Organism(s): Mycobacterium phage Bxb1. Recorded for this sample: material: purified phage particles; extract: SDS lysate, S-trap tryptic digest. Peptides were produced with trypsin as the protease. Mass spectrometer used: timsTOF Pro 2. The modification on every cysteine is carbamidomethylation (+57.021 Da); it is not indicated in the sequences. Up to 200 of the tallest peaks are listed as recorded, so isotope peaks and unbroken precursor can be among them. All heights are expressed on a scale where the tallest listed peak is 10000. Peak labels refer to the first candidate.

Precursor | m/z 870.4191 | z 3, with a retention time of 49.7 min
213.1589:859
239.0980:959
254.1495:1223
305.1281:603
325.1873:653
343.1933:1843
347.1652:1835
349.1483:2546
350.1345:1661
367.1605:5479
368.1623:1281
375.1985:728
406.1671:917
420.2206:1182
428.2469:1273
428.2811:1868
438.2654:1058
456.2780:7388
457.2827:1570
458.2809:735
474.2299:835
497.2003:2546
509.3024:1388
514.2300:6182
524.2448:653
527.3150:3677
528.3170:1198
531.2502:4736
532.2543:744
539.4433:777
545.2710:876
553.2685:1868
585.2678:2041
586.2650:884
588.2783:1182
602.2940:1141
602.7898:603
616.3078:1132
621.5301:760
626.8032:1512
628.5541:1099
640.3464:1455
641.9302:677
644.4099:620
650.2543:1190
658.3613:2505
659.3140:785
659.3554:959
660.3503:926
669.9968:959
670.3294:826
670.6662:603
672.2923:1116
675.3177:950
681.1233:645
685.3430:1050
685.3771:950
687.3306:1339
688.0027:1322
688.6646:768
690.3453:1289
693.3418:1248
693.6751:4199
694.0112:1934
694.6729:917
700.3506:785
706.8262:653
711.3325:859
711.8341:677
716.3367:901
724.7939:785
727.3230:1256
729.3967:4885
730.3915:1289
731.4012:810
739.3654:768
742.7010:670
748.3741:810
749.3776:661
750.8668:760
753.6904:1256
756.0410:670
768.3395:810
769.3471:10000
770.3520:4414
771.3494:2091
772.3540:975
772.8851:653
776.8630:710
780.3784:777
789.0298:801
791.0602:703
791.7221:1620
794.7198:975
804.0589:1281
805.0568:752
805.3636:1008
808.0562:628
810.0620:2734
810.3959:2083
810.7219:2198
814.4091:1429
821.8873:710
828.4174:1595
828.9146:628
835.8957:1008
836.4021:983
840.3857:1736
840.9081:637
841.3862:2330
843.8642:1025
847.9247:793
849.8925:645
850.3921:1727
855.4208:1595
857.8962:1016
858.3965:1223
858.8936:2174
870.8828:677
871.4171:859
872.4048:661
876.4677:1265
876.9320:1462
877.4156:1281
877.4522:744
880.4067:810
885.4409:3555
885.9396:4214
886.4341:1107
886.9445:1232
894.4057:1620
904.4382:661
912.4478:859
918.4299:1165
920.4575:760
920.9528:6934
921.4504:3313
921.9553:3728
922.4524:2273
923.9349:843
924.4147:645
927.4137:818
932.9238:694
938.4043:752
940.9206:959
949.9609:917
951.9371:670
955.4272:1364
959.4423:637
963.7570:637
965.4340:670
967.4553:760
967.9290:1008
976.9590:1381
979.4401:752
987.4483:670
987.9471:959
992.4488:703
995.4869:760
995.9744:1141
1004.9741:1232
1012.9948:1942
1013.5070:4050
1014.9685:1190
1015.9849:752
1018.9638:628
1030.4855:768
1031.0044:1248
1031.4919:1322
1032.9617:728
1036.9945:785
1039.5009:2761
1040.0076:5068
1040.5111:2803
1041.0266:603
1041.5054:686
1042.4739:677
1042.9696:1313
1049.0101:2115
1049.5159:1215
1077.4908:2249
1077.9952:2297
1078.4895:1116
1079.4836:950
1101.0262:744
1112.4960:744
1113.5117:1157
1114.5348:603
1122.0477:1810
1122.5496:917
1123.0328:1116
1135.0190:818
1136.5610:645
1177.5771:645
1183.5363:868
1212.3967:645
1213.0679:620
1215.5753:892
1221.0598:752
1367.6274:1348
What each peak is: 239.0980 -> y2 +GY, 367.1605 -> y3 +Q, 514.2300 -> y4 +F, 585.2678 -> y5 +A, 672.2923 -> y6 +S, 769.3471 -> y7 +P, 840.3857 -> y8 +A, 1112.4960 -> y11 +GTN, 940.9206 -> y18²⁺, 1077.4908 -> y21²⁺ +AMA, 343.1933 -> b4, 456.2780 -> b5 +I, 527.3150 -> b6 +A, 658.3613 -> b7 +M, 729.3967 -> b8 +A, 876.4677 -> b9 +F, 828.4174 -> b17²⁺, 885.4409 -> b18²⁺ +N, 920.9528 -> b19²⁺ +A, 1012.9948 -> b21²⁺ +PS, 1122.0477 -> b23²⁺ +AF, 349.1483 -> y3-H2O, 350.1345 -> y3-NH3, 497.2003 -> y4-NH3, 858.3965 -> y17-H2O²⁺, 858.8936 -> y17-NH3²⁺, 967.4553 -> y19-H2O²⁺, 967.9290 -> y19-NH3²⁺, 1032.9617 -> y20-H2O²⁺, 254.1495 -> b3-H2O, 325.1873 -> b4-H2O, 438.2654 -> b5-H2O, 509.3024 -> b6-H2O, 640.3464 -> b7-H2O, 876.9320 -> b18-NH3²⁺, 912.4478 -> b19-NH3²⁺, 1039.5009 -> b22-H2O²⁺, 1040.0076 -> b22-NH3²⁺, 1177.5771 -> b24-NH3²⁺, 588.2783 -> int PSAFQG, 368.1623 -> y3 13C, 457.2827 -> b5 13C, 528.3170 -> b6 13C, 770.3520 -> y7 13C, 771.3494 -> y7 13C2, 772.3540 -> y7 13C3, 828.9146 -> b17²⁺ 13C, 885.9396 -> b18²⁺ 13C, 886.4341 -> b18²⁺ 13C2, 921.4504 -> b19²⁺ 13C, 921.9553 -> b19²⁺ 13C2, 922.4524 -> b19²⁺ 13C3, 1040.5111 -> b22-NH3²⁺ 13C, 1077.9952 -> y21²⁺ 13C, 1078.4895 -> y21²⁺ 13C2, 1122.5496 -> b23²⁺ 13C
Possible sequences:
1. VATAIAMAFDNAALHGTNAPSAFQGY: 99%
Molecular formula: C116H173N31O36S; Mass error: -1.0 ppm; Backbone bonds with an ion: 15 of 25; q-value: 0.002; Protein match: Major capsid protein (14, Q9B0A7); Position in protein: 117-142; Specificity: one end was not made by the enzyme